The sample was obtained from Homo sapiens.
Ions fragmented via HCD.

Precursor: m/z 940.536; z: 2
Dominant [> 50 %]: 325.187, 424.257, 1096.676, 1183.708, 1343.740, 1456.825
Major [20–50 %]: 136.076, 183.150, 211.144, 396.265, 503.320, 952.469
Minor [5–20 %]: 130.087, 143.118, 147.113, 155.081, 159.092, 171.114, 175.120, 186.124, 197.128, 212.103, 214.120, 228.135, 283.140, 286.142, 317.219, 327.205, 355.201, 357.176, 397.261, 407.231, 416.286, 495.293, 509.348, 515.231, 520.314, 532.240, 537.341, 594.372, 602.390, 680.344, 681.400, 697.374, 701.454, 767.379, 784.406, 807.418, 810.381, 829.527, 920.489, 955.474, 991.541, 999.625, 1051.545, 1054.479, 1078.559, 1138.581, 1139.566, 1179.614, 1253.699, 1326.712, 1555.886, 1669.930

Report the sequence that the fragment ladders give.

The precursor m/z of 940.536 at charge 2+ translates to a neutral mass of 1879.057 Da.

Reading the y ions from the C-terminus, with water plus a proton (19.018) as the start:
y1 147.113: +128.095 = K
y3 317.219: +170.106 = a mass that would fit A + V, or G + L/I
y4 416.286: +99.067 = V
y5 503.320: +87.034 = S
y6 602.390: +99.070 = V
y7 701.454: +99.064 = V
y8 829.527: +128.073 = Q
y10 999.625: +170.098 = a mass that would fit A + V, or G + L/I
y11 1096.676: +97.051 = P
y12 1183.708: +87.032 = S
y13 1343.740: +160.032 = C(+57.02)
y14 1456.825: +113.085 = L/I
y15 1555.886: +99.061 = V
y16 1669.930: +114.044 = N
From the final y ion to the whole peptide (MH+): 210.13 = a mass that would fit L/I + P

b fragments, read from the N-terminus, starting with one proton (1.007):
b2 211.144: +210.137 = a mass that would fit L/I + P
b3 325.187: +114.043 = N
b4 424.257: +99.070 = V
b5 537.341: +113.084 = L/I
b6 697.374: +160.033 = C(+57.02)
b7 784.406: +87.032 = S
b ion 1179.614: +395.208 = a gap that this step does not resolve

From these steps alone: <210.137>NVLC(cam)SP<170.098>QVVSV<170.106>K. L stands for leucine or isoleucine, which have the same mass.

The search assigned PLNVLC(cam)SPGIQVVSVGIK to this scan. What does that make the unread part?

Gap 210.137 -> PL (210.137)
Gap 170.098 -> GI (170.106)
Gap 170.106 -> GI (170.106)
The peptide's calculated mass is 1879.060 Da.

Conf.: 99%
Fragment annotation: 130.09 is y1-17, 143.12 is internal GI-28, 147.11 is y1, 155.08 is internal PG, 171.11 is internal GI, 183.15 is a2, 186.12 is internal NV-28, 211.14 is b2, 214.12 is internal NV, 228.14 is internal LN, 317.22 is y3, 325.19 is b3, 327.21 is internal LNV, 355.20 is internal SPGI, 407.23 is b4-17, 416.29 is y4, 424.26 is b4, 495.29 is internal PGIQV, 503.32 is y5, 509.35 is a5, 520.31 is b5-17, 537.34 is b5, 602.39 is y6, 680.34 is b6-17, 697.37 is b6, 701.45 is y7, 767.38 is b7-17, 784.41 is b7, 829.53 is y8, 999.63 is y10, 1096.68 is y11, 1179.61 is b11, 1183.71 is y12, 1326.71 is y13-17, 1343.74 is y13, 1456.83 is y14, 1555.89 is y15, 1669.93 is y16